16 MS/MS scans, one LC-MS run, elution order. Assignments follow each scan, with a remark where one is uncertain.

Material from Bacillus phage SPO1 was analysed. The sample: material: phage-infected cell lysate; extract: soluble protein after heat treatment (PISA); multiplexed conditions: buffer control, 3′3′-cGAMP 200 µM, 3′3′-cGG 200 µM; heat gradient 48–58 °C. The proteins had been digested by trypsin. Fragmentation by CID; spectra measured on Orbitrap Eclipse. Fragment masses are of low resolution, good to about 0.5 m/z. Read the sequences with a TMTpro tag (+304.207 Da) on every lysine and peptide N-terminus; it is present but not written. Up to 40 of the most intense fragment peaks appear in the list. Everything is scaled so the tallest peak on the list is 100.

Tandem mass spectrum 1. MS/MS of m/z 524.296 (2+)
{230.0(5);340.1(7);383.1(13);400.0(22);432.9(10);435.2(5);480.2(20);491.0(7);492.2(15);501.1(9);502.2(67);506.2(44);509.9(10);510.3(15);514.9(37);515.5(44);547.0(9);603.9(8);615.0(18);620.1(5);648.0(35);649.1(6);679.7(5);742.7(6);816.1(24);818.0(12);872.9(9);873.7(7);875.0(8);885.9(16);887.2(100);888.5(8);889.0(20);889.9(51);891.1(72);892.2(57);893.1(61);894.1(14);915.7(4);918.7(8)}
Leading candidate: QNTPAGR (70%); alternatively anything else (30%)
Observed mass: 1046.577 Da
Ions assigned:
514.9,p-H2O^2
648.0,b3
816.1,b5
400.0,y4
615.0,y6
432.9,b1
501.1,y5
547.0,b2
649.1,b3+i
620.1,a3

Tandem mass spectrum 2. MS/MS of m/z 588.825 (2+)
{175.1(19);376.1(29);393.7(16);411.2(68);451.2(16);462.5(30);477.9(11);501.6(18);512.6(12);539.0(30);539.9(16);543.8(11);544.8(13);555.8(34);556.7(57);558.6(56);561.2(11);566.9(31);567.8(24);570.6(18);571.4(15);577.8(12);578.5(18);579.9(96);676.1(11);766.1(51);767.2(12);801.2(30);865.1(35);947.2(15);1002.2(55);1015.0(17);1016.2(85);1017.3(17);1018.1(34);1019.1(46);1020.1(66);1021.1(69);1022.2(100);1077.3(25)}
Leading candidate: AFNEVHR (55%); alternatively anything else (45%)
Observed mass: 1175.635 Da
Ions assigned:
579.9,p-H2O^2
411.2,y3
1002.2,b6
766.1,b4
865.1,b5
801.2,y6
376.1,b1
175.1,y1
501.6,b6^2
767.2,b4+i

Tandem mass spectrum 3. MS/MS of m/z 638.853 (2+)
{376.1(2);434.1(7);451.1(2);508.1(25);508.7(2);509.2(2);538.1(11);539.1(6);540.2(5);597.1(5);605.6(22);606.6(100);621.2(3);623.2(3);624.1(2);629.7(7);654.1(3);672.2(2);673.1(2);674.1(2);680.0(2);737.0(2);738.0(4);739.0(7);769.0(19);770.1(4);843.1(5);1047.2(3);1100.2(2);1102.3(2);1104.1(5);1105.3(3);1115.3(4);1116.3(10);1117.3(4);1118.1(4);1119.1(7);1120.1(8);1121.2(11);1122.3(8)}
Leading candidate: unknown
Observed mass: 1275.691 Da

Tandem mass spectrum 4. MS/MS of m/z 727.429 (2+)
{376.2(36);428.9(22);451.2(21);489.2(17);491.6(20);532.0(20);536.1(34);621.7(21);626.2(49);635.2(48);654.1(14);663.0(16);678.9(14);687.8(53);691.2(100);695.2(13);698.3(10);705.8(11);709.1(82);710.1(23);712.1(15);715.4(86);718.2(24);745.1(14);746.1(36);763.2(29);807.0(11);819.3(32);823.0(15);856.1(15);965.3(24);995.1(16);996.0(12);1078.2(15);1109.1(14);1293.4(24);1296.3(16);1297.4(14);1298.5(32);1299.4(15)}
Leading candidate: AISDQPSK (60%); alternatively anything else (40%)
Observed mass: 1452.843 Da
Ions assigned:
691.2,b4
635.2,y3
376.2,b1
819.3,b5
763.2,y4
718.2,p-H2O^2
965.3,y6
451.2,y1
489.2,b2

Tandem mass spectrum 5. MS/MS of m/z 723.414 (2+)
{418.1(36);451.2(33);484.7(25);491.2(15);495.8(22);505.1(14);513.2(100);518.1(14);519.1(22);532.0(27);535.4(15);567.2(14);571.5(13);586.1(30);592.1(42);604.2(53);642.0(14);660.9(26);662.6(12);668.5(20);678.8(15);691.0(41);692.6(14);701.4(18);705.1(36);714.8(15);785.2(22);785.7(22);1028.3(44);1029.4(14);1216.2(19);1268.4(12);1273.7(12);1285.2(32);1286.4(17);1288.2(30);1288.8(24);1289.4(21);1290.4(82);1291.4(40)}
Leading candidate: LNEGYNK (25%); alternatively anything else (75%)
Observed mass: 1444.813 Da
Ions assigned:
1028.3,y6
418.1,b1
451.2,y1
532.0,b2
660.9,b3
785.2,y4
1029.4,y6+i

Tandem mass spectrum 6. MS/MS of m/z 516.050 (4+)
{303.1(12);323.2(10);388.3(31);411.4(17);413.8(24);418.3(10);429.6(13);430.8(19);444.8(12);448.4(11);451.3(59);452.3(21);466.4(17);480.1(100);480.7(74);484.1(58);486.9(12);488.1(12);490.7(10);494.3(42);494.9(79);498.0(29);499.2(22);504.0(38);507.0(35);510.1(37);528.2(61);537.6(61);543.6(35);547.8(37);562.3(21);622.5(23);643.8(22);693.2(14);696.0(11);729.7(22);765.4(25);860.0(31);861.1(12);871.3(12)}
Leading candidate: no peptide assigned
Observed mass: 2060.171 Da

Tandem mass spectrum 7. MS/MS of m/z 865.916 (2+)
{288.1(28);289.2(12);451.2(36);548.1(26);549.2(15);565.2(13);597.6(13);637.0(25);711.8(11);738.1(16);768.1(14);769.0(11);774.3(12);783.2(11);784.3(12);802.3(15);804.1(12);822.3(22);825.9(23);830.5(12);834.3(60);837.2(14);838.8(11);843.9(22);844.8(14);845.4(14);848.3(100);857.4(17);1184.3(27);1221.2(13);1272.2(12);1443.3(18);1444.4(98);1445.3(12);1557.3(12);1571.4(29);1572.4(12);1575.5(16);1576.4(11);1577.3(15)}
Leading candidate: QDYGSTWEGDIR (25%); alternatively anything else (75%)
Observed mass: 1729.817 Da
Ions assigned:
288.1,y2
548.1,b2
1443.3,b10
837.2,b5-H2O
768.1,b4

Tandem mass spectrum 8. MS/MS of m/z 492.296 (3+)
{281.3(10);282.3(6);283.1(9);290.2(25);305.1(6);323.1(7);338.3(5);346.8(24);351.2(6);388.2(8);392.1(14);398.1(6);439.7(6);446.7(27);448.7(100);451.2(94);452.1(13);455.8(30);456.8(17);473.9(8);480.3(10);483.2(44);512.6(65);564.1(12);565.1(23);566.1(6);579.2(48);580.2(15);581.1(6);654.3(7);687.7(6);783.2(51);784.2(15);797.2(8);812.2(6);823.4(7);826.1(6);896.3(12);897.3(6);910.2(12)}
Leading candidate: SVYELQK (45%); alternatively M[+15.9949]IHPPQK (20%); alternatively anything else (35%)
The evidence is split between these peptides.
Observed mass: 1473.866 Da
Ions assigned for the leading candidate:
448.7,b5^2
451.2,y1
512.6,b6^2
783.2,b4
579.2,y2
290.2,y2^2
346.8,y3^2
580.2,y2+i
784.2,b4+i
392.1,b1
452.1,y1+i
896.3,b5
654.3,b3
439.7,b5-H2O^2
897.3,b5+i

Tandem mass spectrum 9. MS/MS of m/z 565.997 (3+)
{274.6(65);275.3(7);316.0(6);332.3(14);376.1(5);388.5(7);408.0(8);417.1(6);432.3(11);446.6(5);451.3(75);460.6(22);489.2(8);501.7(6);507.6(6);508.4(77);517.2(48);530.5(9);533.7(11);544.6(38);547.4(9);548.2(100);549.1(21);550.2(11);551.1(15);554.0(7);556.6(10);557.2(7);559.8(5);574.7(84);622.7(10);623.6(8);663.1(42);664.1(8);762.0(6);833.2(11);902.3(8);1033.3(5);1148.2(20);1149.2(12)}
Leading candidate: unassigned
Observed mass: 1694.969 Da

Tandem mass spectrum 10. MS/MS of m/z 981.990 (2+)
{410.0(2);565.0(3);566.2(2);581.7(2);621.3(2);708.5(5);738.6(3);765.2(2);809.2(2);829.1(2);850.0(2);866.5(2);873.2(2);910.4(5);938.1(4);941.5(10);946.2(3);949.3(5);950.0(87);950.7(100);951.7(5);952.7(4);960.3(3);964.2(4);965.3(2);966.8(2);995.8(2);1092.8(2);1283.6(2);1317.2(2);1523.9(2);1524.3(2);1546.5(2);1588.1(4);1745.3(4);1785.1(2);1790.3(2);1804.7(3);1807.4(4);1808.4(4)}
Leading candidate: ASGTSM[+15.9949]ITETVFENR (40%); alternatively anything else (60%)
Observed mass: 1961.965 Da
Ions assigned:
950.7,b7-H2O
951.7,b7-H2O+i
708.5,b5
565.0,y4
765.2,y6
621.3,b4

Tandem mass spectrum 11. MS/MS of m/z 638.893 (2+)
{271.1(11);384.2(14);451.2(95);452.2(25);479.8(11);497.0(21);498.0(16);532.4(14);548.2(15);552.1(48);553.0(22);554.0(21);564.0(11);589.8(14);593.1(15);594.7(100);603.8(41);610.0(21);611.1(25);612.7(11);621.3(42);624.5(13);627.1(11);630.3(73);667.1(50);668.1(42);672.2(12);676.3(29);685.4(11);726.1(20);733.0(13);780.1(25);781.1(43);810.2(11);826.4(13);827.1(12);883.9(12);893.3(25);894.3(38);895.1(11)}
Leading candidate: unassigned
Observed mass: 1275.771 Da

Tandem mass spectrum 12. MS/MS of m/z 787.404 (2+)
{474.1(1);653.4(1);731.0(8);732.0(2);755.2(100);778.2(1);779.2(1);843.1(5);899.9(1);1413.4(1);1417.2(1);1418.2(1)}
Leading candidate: M[+15.9949]YLDQEWLR (50%); alternatively anything else (50%)
Observed mass: 1572.793 Da
Ions assigned:
731.0,y5
843.1,b4
732.0,y5+i
474.1,y3

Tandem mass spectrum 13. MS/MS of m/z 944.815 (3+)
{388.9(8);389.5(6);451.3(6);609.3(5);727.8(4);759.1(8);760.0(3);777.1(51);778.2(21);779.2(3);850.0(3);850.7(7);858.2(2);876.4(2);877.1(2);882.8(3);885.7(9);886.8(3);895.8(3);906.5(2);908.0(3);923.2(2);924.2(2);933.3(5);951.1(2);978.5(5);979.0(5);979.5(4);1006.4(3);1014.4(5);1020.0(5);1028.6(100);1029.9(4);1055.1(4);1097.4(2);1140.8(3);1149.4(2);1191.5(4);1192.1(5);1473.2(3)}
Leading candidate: EGFSESSEDSINLAEGVPAGTK (90%)
Species: Bacillus phage | Observed mass: 2831.423 Da
Ions assigned:
1028.6,b17^2
777.1,y5
778.2,y5+i
885.7,b14^2
388.9,y5^2
451.3,y1
979.0,b16^2
609.3,y3
933.3,y7
727.8,b11-H2O^2
876.4,y6

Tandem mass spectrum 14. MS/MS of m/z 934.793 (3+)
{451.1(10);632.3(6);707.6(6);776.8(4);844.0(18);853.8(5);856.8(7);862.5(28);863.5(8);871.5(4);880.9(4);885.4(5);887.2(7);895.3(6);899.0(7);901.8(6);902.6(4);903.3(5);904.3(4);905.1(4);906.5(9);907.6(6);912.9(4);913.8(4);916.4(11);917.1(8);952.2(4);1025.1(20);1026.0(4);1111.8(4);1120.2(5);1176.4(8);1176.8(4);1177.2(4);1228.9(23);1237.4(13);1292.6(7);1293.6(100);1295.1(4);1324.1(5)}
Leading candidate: none found
Observed mass: 2801.357 Da

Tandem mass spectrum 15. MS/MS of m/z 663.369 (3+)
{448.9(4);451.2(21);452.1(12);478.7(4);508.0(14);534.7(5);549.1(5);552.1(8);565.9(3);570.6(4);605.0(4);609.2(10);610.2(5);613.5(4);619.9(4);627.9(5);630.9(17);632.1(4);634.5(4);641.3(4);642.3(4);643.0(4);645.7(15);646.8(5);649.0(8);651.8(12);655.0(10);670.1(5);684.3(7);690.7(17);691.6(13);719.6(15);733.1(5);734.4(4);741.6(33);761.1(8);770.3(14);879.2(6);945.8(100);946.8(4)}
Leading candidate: unidentified
Observed mass: 1987.085 Da

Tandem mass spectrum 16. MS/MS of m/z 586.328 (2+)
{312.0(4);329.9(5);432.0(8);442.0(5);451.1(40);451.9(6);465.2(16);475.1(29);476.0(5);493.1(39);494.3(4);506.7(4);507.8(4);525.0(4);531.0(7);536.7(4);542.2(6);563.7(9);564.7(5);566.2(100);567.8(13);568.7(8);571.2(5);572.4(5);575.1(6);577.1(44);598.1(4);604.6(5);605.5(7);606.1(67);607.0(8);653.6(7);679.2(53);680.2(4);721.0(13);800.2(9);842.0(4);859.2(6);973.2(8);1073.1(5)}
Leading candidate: no confident match
Observed mass: 1170.641 Da